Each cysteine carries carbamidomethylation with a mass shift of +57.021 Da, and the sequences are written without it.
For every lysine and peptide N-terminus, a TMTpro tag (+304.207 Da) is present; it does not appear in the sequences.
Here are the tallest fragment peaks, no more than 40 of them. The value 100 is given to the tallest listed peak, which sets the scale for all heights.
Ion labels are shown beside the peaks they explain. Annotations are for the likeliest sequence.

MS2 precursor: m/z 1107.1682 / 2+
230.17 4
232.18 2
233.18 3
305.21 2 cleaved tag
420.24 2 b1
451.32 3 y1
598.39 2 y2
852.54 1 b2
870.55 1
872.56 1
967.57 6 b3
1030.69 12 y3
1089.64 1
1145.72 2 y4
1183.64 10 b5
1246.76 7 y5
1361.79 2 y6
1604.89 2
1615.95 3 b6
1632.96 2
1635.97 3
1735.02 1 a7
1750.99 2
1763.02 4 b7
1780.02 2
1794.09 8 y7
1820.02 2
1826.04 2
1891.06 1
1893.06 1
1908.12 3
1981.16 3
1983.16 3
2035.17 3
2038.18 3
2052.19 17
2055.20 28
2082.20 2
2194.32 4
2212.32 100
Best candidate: DKDTDKFK
Est. probability: 99%
Mods: only the fixed ones; Elemental formula: C75[13C]28H169N15[15N]8O28; Calculated mass: 2212.3210 Da; Cleavages seen: 7 of 7; Protein match: Eukaryotic translation initiation factor 4H (Eif4h, Q5XI72); Residues: 75-82; Species: Rattus norvegicus; Residues the ladder does not order: none

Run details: The sample was taken from Rattus norvegicus. Experimental condition: material: hippocampus; time: aged (70 weeks old at start); tmt mix: ethanol gavage and water gavage rats; fraction: 8. Proteins were digested with trypsin. Spectra from Q Exactive HF.